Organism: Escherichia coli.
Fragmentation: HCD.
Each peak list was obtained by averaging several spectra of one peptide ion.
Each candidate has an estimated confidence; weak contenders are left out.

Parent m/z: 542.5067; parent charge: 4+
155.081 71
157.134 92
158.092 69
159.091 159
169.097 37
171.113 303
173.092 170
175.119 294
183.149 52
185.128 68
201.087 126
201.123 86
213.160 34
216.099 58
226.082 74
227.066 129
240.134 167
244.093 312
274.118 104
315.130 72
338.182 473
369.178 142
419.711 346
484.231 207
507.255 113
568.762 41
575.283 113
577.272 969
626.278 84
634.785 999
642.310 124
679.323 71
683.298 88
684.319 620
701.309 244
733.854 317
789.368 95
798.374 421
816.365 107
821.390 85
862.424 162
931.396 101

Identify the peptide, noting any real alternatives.
DQAEKEVVDWETRNEYR
Confidence: confident

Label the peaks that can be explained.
{"158.092": "y1-NH3+", "159.091": "W immonium", "173.092": "AE-CO internal", "175.119": "y1+", "201.087": "AE internal", "216.099": "a2+", "226.082": "b2-H2O+", "227.066": "b2-NH3+", "244.093": "b2+", "315.130": "b3+", "338.182": "y2+", "419.711": "y6++", "484.231": "y7++", "568.762": "y8-NH3++", "575.283": "y13+++", "577.272": "y8++", "626.278": "y9-NH3++", "634.785": "y9++", "683.298": "b6-H2O+", "684.319": "y10++", "701.309": "b6+", "733.854": "y11++", "789.368": "y12-H2O++", "798.374": "y12++", "821.390": "y6-NH3+", "862.424": "y13++"}

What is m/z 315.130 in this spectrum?
The peak at m/z 315.130 belongs to b3+, i.e. the first 3 residues (DQA), charge 1+.

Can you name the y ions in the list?
y1, y2, y6, y7, y8, y9, y10, y11, y12 and y13.

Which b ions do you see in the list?
b2, b3 and b6.

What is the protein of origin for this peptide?
UPF0337 protein YjbJ (yjbJ, P68206), residues 52 to 68.